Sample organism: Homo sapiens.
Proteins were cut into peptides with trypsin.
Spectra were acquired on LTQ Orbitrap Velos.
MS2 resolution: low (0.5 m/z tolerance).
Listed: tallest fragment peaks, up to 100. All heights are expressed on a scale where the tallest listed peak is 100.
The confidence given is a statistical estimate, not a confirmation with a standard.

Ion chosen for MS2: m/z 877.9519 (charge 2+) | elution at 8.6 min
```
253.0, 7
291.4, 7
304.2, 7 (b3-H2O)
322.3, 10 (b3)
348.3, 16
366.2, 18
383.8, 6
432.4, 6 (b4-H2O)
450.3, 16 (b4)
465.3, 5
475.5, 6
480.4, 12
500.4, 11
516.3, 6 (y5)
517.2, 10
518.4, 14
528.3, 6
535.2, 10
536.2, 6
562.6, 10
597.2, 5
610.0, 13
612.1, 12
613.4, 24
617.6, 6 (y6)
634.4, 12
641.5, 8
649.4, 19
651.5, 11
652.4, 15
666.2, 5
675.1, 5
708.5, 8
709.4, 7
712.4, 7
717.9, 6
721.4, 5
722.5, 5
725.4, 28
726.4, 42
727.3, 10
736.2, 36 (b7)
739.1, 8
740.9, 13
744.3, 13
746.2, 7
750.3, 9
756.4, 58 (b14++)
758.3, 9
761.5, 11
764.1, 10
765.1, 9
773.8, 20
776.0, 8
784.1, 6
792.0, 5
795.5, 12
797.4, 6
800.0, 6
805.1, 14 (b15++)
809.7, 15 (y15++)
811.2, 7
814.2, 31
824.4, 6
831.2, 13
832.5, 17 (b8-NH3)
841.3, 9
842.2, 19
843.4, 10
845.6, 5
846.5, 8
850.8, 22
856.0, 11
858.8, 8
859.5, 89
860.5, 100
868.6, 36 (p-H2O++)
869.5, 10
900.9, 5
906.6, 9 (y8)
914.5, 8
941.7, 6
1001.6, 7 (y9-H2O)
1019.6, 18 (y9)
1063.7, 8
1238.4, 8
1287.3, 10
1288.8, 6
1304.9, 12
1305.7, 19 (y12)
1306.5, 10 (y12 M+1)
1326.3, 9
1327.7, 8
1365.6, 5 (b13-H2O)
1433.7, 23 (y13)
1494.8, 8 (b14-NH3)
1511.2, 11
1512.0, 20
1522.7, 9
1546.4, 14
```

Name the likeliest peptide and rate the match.
HALKNGDIC(cam)ETSGKPK
Conf.: 99%
Runners-up: none found

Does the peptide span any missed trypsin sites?
Cleavage was missed after K4, for a total of 1.

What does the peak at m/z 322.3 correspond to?
The signal at m/z 322.3 is annotated b3: the first 3 residues (HAL), charge 1+.